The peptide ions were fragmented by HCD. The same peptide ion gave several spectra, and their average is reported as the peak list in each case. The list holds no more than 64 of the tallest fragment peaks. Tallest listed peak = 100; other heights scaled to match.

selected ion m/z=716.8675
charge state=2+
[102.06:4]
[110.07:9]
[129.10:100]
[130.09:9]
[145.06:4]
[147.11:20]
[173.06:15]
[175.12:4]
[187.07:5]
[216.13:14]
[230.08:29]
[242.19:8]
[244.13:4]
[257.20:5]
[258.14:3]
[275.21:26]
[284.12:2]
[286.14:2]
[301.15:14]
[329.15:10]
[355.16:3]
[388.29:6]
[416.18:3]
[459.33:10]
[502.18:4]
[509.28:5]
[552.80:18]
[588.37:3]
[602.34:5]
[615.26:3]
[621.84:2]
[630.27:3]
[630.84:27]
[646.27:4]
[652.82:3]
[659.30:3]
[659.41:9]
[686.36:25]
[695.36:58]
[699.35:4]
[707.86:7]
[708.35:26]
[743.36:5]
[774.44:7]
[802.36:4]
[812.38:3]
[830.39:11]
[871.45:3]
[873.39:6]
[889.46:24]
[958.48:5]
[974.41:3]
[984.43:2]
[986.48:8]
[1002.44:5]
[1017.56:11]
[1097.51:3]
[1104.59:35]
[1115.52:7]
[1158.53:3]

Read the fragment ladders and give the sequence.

The precursor's neutral mass is 1431.720 Da, given m/z 716.8675 and charge 2+.

In the y series, reading runs from the C-terminus and begins at water plus a proton (19.018):
y1 147.11: +128.09 = K
y2 275.21: +128.10 = K
y3 388.29: +113.08 = L/I
y4 459.33: +71.04 = A
y5 588.37: +129.04 = E
y6 659.41: +71.04 = A
y7 774.44: +115.03 = D
y8 889.46: +115.02 = D
y9 1017.56: +128.10 = K
y10 1104.59: +87.03 = S
Spacing between the final y ion and MH+: 328.14 = an unassigned stretch

b series | from N-terminus | start H+ (1.007):
b(n) 173.06: +172.05 = maybe D + G; order not shown
b(n) 230.08: +57.02 = G
b(n) 329.15: +99.07 = V
b(n) 416.18: +87.03 = S
b(n) 659.30: +243.12 = maybe D + K, or G + W, or R + S; order not shown
b(n) 974.41: +315.11 = maybe E + W; order not shown
b(n) 1158.53: +184.12 = maybe A + L/I; order not shown
Spacing between the final b ion and MH+ minus water: 256.19 = maybe K + K

Combined: (172.05 Da)GVSKDDAEALKK. These steps give only the mass of each gap. Leu and Ile weigh the same, so both are written L.

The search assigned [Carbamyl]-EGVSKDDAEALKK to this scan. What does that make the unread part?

[Carbamyl]-E accounts for the 172.05 gap (calc. 172.048).
Its calculated mass is 1431.721 Da, and the precursor gives 1431.720.

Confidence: 0.99
Assigned peaks:
- y1, 147.11
- y2, 275.21
- y3, 388.29
- y4, 459.33
- y5, 588.37
- y6, 659.41
- y7, 774.44
- y8, 889.46
- y9, 1017.56
- y9^2+, 509.28
- y10, 1104.59
- y10^2+, 552.80
- y11^2+, 602.34
- y12^2+, 630.84
- b1, 173.06
- b2, 230.08
- b3, 329.15
- b4, 416.18
- b6, 659.30
- b9, 974.41
- b11, 1158.53
- y1-H2O, 129.10
- y1-NH3, 130.09
- y2-H2O, 257.20
- y8-H2O, 871.45
- y12-H2O^2+, 621.84
- a1, 145.06
- a3, 301.15
- p-H2O^2+, 707.86
- p-NH3^2+, 708.35
- internal DA, 187.07
- internal SK, 216.13
- internal LK, 242.19
- internal KD, 244.13
- E immonium, 102.06